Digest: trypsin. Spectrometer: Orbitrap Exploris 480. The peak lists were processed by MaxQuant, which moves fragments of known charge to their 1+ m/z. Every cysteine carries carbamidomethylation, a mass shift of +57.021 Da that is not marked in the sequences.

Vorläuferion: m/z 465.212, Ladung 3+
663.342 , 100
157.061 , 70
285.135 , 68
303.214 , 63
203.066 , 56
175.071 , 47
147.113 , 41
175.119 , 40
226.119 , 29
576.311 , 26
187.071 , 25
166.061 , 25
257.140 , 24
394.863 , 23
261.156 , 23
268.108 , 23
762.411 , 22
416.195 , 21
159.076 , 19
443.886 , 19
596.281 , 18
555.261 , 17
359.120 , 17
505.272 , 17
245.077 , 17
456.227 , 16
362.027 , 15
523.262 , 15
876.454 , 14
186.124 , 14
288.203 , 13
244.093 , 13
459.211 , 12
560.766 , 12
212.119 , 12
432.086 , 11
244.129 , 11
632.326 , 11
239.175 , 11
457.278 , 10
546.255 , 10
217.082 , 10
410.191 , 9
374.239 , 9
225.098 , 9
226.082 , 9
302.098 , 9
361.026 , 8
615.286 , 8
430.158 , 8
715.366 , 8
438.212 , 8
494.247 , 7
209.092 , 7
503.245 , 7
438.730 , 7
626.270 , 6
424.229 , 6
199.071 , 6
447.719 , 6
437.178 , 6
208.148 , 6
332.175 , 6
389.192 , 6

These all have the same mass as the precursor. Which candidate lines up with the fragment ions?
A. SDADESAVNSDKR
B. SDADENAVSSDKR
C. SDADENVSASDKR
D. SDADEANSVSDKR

C. For the b and y ions, the match counts are 9 for A, 10 for B, 12 for C and 9 for D.

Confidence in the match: very high
Peak annotations: y6 (663.342), y2 (303.214), b2 (203.066), a2 (175.071), y1 (175.119), y5 (576.311), y7 (762.411), y11 2+ (596.281), internal DEN (359.120), y4 (505.272), y8 (876.454), p-H2O 3+ (459.211), y10 2+ (560.766), internal DAD (302.098), internal ADEN (430.158), y9-H2O 2+ (494.247), y8 2+ (438.730), y6 2+ (332.175)